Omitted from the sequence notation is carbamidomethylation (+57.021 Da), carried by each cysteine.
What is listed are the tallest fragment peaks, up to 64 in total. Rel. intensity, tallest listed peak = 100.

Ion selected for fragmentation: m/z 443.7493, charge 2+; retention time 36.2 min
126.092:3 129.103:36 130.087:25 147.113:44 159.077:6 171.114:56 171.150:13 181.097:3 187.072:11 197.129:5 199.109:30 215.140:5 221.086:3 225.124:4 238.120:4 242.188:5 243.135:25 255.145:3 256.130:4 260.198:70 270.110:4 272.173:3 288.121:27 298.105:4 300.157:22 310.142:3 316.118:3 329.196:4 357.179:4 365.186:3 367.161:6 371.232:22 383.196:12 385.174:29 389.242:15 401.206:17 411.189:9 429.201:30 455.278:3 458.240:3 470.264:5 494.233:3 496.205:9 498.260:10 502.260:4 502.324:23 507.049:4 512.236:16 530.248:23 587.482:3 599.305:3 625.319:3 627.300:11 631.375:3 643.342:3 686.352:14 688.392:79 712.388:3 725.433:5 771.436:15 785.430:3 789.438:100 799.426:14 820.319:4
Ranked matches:
  PTGEIEIK, probability 99%
PTMs: none | Elemental formula: C39H67N9O14 | Precursor mass error: +3.7 ppm | Bonds covered: 7 of 7 | Protein: Aspartate--tRNA ligase, mitochondrial (DARS2, Q6PI48) | Location: 135-142 | Organism: Homo sapiens | Neutral mass: 885.484 Da
Assignments:
126.092 3 ?
129.103 36 y1-H2O
130.087 25 y1-NH3
147.113 44 y1
159.077 6 TG internal
171.114 56 a2
171.150 13 ?
181.097 3 b2-H2O
187.072 11 GE internal
197.129 5 ?
199.109 30 b2
215.140 5 EI-CO internal
221.086 3 ?
225.124 4 EI-H2O internal
238.120 4 b3-H2O
242.188 5 y2-H2O
243.135 25 EI internal
255.145 3 ?
256.130 4 b3
260.198 70 y2
270.110 4 TGE-H2O internal
272.173 3 ?
288.121 27 TGE internal
298.105 4 ?
300.157 22 GEI internal
310.142 3 ?
316.118 3 ?
329.196 4 ?
357.179 4 a4
365.186 3 ?
367.161 6 b4-H2O
371.232 22 y3-H2O
383.196 12 ?
385.174 29 b4
389.242 15 y3
401.206 17 TGEI internal
411.189 9 ?
429.201 30 GEIE internal
455.278 3 ?
458.240 3 ?
470.264 5 a5
494.233 3 ?
496.205 9 ?
498.260 10 b5
502.260 4 ?
502.324 23 y4
507.049 4 ?
512.236 16 ?
530.248 23 ?
587.482 3 ?
599.305 3 a6
625.319 3 ?
627.300 11 b6
631.375 3 y5
643.342 3 ?
686.352 14 ?
688.392 79 y6
712.388 3 ?
725.433 5 ?
771.436 15 y7-H2O
785.430 3 ?
789.438 100 y7
799.426 14 ?
820.319 4 ?

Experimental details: Origin (species): Homo sapiens. Fragmented by HCD.